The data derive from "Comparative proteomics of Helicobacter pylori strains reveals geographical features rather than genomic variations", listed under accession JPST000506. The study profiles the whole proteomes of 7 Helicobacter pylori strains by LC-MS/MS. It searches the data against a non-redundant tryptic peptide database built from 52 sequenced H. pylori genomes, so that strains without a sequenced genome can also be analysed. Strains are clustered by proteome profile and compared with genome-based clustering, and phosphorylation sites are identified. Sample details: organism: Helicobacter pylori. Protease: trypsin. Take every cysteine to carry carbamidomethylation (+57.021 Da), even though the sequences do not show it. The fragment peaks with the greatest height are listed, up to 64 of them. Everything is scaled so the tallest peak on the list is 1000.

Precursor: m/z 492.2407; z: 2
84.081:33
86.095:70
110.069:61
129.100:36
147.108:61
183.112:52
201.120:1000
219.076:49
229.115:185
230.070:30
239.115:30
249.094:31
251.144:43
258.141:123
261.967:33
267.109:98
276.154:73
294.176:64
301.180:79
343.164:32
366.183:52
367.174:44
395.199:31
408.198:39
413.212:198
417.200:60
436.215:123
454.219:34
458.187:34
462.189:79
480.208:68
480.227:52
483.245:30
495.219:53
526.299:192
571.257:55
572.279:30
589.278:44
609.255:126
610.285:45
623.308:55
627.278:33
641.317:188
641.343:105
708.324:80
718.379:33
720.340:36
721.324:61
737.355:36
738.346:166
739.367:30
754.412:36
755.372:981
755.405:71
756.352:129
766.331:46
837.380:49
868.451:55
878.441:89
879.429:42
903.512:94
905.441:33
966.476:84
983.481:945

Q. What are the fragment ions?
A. 276.154 y2 +EK, 413.212 y3 +H, 526.299 y4 +L, 641.317 y5 +D, 755.372 y6 +N, 868.451 y7 +L, 229.115 b2 +DL, 343.164 b3 +N, 458.187 b4 +D, 708.324 b6 +LH, 837.380 b7 +E, 258.141 y2-H2O, 395.199 y3-H2O, 623.308 y5-H2O, 737.355 y6-H2O, 738.346 y6-NH3, 201.120 a2, 483.245 parent-H2O^2, 983.481 parent, 239.115 HE-CO internal, 267.109 HE internal, 495.219 DLHE internal, 84.081 K-NH3 immonium, 86.095 L/I immonium, 110.069 H immonium

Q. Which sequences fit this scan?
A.
1) DLNDLHEK (confidence 99%)

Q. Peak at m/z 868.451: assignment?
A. The peak at m/z 868.451 is y7: the last 7 residues (LNDLHEK), charge 1+.

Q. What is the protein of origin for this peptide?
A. Uncharacterized protein (HG562_03020, A0AAE7P7T9, Helicobacter pylori), residues 66 to 73; number of other genes with the same peptide: 11.